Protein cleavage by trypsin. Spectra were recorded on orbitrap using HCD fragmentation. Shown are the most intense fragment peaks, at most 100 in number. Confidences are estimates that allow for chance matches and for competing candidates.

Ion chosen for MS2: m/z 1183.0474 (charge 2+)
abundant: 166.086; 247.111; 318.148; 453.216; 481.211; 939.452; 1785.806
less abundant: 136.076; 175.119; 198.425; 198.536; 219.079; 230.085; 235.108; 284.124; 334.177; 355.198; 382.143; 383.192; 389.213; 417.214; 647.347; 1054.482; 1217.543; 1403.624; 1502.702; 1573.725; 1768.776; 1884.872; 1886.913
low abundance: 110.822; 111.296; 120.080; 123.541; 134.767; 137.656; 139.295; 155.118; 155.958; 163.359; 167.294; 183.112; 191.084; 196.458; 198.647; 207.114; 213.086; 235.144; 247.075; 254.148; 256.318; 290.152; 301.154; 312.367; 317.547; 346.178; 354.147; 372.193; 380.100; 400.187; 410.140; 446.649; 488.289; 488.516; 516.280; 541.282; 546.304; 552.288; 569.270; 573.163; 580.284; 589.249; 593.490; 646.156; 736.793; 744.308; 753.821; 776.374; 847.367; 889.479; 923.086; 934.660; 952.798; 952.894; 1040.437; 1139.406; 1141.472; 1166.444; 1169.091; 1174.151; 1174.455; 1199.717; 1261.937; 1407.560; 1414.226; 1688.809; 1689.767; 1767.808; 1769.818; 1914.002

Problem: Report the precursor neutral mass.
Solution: Mass (neutral) 2364.080 Da, computed as (m/z − 1.00728) × 2.

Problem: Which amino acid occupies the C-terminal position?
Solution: Arginine, written R.

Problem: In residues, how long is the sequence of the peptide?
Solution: The peptide has 20 residues.

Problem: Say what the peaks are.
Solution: Imm-Y (136.076); y1 (175.119); b2-CH4SO (183.112); internal-M(ox)A-CO (191.084); internal-AY-CO (207.114); internal-PD (213.086); internal-M(ox)A (219.079); internal-AY (235.108); b2 (247.111); b3-CH4SO (254.148); internal-PDA (284.124); a3 (290.152); b3 (318.148); internal-AYV (334.177); internal-M(ox)AY (382.143); internal-VPDA (383.192); b4-CH4SO (417.214); a4 (453.216); b4 (481.211); b5-CH4SO (516.280); y5 (546.304); a5 (552.288); internal-PDAVW (569.270); b5 (580.284); y6 (647.347); y8 (939.452); y9 (1054.482); y10 (1217.543); y11 (1403.624); y12 (1502.702); y13 (1573.725); y15-H2O (1767.808); y15-NH3 (1768.776); y15 (1785.806); y16 (1884.872)

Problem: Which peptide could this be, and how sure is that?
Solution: VM(ox)AYVPDAVWYDYETGSQVR
How sure: almost certain, 99%
Runners-up: n/a

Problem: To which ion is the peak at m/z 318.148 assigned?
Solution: At m/z 318.148 the ion is b3, which denotes the first 3 residues (VMA), charge 1+.

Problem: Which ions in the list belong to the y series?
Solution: y1, y5, y6, y8, y9, y10, y11, y12, y13, y15 and y16.

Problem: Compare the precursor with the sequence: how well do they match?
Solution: Using the theoretical m/z of 1183.0439, one obtains an error of +3.0 ppm.